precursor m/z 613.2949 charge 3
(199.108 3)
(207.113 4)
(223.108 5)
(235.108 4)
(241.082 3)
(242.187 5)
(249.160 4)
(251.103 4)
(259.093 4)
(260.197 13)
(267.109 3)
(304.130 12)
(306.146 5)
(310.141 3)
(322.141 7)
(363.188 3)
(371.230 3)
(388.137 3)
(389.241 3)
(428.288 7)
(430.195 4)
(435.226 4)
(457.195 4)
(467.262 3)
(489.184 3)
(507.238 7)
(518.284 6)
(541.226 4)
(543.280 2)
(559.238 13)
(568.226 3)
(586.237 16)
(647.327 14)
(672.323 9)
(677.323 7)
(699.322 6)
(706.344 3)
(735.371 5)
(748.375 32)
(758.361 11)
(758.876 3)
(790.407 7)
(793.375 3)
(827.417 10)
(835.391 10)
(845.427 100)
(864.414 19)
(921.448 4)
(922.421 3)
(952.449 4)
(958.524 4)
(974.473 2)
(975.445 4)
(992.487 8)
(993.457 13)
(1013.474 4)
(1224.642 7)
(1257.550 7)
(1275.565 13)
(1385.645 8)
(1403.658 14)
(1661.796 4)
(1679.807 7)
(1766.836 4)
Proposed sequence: ASYLKGDEEPTEEEIK - secure, 99%
PTMs: none; Chemical formula: C79H124N18O32; Calculated mass: 1836.8629 Da; Precursor mass error: -0.0 ppm; Bonds covered: 13 of 15; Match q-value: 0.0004; From protein: ARF guanine-nucleotide exchange factor 2 (GEA2, P39993); Location: 999-1014; Protein's organism: Saccharomyces cerevisiae; Cleavage: one end was not made by the enzyme; Order not fixed by the main ion series: G6-D7, I15-K16
Annotation:
(199.108 3) PT internal
(207.113 4) ?
(223.108 5) SY-CO internal
(235.108 4) ?
(241.082 3) EE-H2O internal
(242.187 5) y2-H2O
(249.160 4) ?
(251.103 4) SY internal
(259.093 4) EE internal
(260.197 13) y2
(267.109 3) ?
(304.130 12) b3-H2O
(306.146 5) ?
(310.141 3) ?
(322.141 7) b3
(363.188 3) ?
(371.230 3) y3-H2O
(388.137 3) EEE internal
(389.241 3) y3
(428.288 7) ?
(430.195 4) KGDE internal
(435.226 4) b4
(457.195 4) EEPT internal
(467.262 3) ?
(489.184 3) TEEE internal
(507.238 7) ?
(518.284 6) y4
(541.226 4) ?
(543.280 2) ?
(559.238 13) ?
(568.226 3) ?
(586.237 16) PTEEE internal
(647.327 14) y5
(672.323 9) ?
(677.323 7) ?
(699.322 6) PTEEEI internal
(706.344 3) ?
(735.371 5) b7
(748.375 32) y6
(758.361 11) ?
(758.876 3) y13^2
(790.407 7) ?
(793.375 3) ?
(827.417 10) y7-H2O
(835.391 10) ?
(845.427 100) y7
(864.414 19) b8
(921.448 4) ?
(922.421 3) ?
(952.449 4) ?
(958.524 4) ?
(974.473 2) y8
(975.445 4) b9-H2O
(992.487 8) ?
(993.457 13) b9
(1013.474 4) ?
(1224.642 7) ?
(1257.550 7) y11-H2O
(1275.565 13) y11
(1385.645 8) y12-H2O
(1403.658 14) y12
(1661.796 4) y14-H2O
(1679.807 7) y14
(1766.836 4) y15

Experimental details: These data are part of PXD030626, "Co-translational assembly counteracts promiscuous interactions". Species sampled: Saccharomyces cerevisiae. Sample details: material: affinity pull-down eluate. Proteolysis: trypsin. Run on Orbitrap Fusion Lumos. The peak lists were processed by MaxQuant, which moves fragments of known charge to their 1+ m/z.